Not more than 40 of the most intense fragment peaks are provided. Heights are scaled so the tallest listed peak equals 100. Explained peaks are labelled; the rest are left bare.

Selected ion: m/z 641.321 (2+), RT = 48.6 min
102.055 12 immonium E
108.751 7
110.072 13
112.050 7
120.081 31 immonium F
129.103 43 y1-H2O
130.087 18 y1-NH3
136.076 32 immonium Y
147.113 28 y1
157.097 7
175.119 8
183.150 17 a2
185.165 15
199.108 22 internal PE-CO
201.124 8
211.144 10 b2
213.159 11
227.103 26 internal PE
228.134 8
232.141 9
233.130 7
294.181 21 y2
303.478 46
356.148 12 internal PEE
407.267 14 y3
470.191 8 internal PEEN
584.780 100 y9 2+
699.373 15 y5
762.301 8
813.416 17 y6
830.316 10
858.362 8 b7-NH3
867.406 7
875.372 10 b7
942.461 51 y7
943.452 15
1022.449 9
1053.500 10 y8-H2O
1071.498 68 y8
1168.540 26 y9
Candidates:
* LPEENYELFK 99%
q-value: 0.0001; Protein: Rho GTPase-activating protein 68F (RhoGAP68F, Q9VTU3); Protein's organism: Drosophila melanogaster; Neutral mass: 1280.627 Da

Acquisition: Derived from Drosophila melanogaster. The sample: material: cultured cells; medium: Schneider's Drosophila medium; time: 48 h. The enzyme used for digestion was trypsin. How were the spectra acquired? On Q Exactive HF, using HCD.